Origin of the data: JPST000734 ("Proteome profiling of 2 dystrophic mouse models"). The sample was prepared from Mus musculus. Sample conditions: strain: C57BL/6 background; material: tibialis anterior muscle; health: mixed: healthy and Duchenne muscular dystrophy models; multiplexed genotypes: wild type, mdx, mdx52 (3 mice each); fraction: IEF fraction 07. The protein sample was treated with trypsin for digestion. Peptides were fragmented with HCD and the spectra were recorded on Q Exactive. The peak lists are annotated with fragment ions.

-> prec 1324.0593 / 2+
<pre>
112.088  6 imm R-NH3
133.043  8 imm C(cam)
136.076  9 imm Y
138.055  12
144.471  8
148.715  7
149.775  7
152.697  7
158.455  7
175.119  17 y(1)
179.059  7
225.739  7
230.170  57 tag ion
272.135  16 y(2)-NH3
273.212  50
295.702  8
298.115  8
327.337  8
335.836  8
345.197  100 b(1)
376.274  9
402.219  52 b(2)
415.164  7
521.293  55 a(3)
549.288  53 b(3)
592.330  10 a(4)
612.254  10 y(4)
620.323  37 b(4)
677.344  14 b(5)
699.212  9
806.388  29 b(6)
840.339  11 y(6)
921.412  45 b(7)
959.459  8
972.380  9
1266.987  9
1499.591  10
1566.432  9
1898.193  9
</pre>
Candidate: (+229.16)-DGFAGEDC(+57.02)NEPLC(+57.02)LNNC(+57.02)YNR
Reliability: 0.99
Close rivals: -
Modifications: a TMT 6/10/11-plex tag on the N-terminus, carbamidomethylation on C8, carbamidomethylation on C13 and carbamidomethylation on C17
Explained intensity: 70%
Bonds covered: 10 of 19
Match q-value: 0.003
Organism: Mus musculus